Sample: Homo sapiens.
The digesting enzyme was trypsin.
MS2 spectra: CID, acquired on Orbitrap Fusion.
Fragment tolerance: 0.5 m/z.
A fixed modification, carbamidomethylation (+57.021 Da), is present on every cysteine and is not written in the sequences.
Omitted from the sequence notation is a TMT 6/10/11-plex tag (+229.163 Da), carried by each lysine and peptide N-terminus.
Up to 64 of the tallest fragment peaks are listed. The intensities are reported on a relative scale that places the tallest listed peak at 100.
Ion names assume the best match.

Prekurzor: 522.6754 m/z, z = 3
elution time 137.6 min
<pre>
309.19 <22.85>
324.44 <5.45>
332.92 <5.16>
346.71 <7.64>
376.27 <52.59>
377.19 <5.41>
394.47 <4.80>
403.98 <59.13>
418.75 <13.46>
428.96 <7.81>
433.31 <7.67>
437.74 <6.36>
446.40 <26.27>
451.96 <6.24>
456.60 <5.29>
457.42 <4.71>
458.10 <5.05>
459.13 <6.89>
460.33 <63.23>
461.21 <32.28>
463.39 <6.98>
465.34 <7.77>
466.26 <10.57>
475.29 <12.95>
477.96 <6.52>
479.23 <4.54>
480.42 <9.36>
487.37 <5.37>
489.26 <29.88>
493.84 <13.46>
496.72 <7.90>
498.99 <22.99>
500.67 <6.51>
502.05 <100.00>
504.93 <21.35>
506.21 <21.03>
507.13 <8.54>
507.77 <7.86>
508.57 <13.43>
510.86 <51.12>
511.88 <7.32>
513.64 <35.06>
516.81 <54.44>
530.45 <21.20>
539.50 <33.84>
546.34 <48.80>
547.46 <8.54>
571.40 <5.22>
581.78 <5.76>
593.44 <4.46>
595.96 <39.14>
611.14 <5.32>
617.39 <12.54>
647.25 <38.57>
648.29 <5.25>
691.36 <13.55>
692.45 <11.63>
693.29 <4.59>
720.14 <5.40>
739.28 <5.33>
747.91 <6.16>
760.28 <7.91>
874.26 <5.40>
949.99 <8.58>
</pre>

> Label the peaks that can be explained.
* 376.27 = y1
* 489.26 = y2
* 546.34 = y3
* 647.25 = y4
* 437.74 = y6²⁺
* 487.37 = y7²⁺
* 480.42 = b2
* 593.44 = b3
* 403.98 = b5²⁺
* 460.33 = b6²⁺
* 510.86 = b7²⁺
* 539.50 = b8²⁺
* 595.96 = b9²⁺
* 530.45 = b8-H2O²⁺
* 516.81 = p-H2O³⁺
* 377.19 = y1+i
* 547.46 = y3+i
* 648.29 = y4+i

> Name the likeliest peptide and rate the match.
IHLVNLTGLK
ID confidence: high

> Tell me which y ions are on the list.
y1, y2, y3, y4, y6 and y7.

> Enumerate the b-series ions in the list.
b2, b3, b5, b6, b7, b8 and b9.

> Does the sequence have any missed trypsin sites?
No site was missed.